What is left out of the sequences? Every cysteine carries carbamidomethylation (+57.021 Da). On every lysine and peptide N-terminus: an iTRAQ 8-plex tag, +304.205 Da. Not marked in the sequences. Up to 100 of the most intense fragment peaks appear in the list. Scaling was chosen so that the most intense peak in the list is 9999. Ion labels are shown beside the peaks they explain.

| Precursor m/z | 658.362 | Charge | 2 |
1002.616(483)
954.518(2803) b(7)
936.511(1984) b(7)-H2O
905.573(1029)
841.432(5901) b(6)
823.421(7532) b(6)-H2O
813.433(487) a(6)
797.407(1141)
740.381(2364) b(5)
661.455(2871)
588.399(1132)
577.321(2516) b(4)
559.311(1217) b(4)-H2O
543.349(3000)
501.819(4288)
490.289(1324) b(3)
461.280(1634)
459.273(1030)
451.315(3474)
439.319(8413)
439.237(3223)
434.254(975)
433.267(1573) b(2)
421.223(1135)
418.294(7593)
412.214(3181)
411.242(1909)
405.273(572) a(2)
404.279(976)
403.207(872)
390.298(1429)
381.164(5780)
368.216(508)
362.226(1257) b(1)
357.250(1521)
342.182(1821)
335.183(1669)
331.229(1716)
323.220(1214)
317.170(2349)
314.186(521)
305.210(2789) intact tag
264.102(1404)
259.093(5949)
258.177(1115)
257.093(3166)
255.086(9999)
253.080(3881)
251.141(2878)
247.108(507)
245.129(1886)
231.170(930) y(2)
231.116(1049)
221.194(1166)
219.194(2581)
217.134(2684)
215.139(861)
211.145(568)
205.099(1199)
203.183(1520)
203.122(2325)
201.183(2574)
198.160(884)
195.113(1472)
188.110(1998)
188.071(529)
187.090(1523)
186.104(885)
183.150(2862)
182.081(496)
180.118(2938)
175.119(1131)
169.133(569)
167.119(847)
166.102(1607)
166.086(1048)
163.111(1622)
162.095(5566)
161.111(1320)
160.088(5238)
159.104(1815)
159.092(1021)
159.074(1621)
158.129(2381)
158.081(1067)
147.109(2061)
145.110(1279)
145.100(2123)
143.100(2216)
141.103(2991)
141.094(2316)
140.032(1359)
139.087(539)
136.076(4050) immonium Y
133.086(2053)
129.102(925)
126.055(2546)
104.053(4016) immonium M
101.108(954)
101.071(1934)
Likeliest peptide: GAGSYTIMVL - 99%
PTMs: only the fixed ones
Chemical formula: C52[13C]7H98N13[15N]O17S
Bond coverage: 8 of 9
From protein: Filamin-A (FLNA, P21333)
Location: 842-851
Specificity: one end was not made by the enzyme
Stretches of unproven order: V9-L10

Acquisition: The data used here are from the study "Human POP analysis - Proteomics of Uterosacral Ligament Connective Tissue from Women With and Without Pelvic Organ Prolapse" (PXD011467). Sample: Homo sapiens. The sample: material: uterosacral ligament connective tissue. The protein sample was treated with trypsin for digestion. Acquisition instrument: Q Exactive.